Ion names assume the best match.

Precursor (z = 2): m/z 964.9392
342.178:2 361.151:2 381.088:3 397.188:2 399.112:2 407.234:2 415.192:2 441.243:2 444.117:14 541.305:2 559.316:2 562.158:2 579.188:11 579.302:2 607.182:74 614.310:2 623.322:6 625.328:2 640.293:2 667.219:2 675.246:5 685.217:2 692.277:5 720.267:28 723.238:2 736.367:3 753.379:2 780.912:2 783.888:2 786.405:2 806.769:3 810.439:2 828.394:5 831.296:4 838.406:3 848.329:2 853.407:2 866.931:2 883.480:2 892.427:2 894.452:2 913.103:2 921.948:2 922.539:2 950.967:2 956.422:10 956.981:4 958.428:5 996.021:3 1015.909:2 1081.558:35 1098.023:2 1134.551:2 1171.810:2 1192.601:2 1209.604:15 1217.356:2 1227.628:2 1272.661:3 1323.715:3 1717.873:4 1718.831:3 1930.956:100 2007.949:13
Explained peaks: y3 +YPK 407.234; y9 1081.558; y10 +Q 1209.604; b4 444.117; b5 +Y 607.182; b6 +I 720.267; b7 +Q 848.329; y10-NH3 1192.601; b7-NH3 831.296; a5 579.188; a6 692.277; precursor-NH3^2 956.422
Ranked matches:
1. C[Pyro-carbamidomethyl]EGNYIQPTFITDYPK | 0.35

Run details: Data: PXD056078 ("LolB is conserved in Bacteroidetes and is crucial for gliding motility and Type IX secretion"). The biological material was derived from Flavobacterium johnsoniae. For digestion, trypsin was used. MS used: timsTOF Pro.